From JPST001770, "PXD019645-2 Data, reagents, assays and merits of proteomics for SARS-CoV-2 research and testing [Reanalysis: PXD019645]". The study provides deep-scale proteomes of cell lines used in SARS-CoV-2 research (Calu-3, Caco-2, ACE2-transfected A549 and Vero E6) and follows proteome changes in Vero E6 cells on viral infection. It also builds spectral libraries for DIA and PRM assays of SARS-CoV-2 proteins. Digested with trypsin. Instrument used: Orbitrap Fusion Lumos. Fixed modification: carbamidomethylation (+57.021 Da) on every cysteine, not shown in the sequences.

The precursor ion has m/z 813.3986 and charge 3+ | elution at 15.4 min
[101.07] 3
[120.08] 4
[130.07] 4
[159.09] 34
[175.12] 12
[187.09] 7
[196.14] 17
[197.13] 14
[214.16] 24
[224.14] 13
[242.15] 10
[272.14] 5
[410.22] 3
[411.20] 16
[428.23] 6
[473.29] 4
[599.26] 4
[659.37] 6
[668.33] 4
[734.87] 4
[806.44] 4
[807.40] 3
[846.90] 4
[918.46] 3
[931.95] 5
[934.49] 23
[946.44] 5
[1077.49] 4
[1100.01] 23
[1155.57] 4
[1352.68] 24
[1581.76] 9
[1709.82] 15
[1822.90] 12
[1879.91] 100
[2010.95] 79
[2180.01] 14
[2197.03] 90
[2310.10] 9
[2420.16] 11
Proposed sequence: QLWMGLQNDRFDQFWAINR
Certainty: high
Next best: none
Modifications: none | Elemental formula: C111H160N32O29S | Share of listed intensity explained: 85% | Bonds covered: 13 of 18 | Measured neutral mass: 2437.174 Da | Order not fixed by the main ion series: N8-D9, R10-D12, A16-N18
Peak identities: 101.07 -> a1, 120.08 -> immonium F, 159.09 -> immonium W, 175.12 -> y1, 214.16 -> a2, 224.14 -> b2-H2O, 242.15 -> b2, 272.14 -> y2-NH3, 410.22 -> b3-H2O, 411.20 -> b3-NH3, 428.23 -> b3, 473.29 -> y4, 599.26 -> b5-NH3, 659.37 -> y5, 668.33 -> y10-NH3(2+), 806.44 -> y6, 807.40 -> parent-H2O(3+), 846.90 -> y13-NH3(2+), 931.95 -> y15-NH3(2+), 934.49 -> y7, 1155.57 -> y18(2+), 1352.68 -> y10, 1581.76 -> y12, 1709.82 -> y13, 1822.90 -> y14, 1879.91 -> y15, 2010.95 -> y16, 2180.01 -> y17-NH3, 2197.03 -> y17, 2310.10 -> y18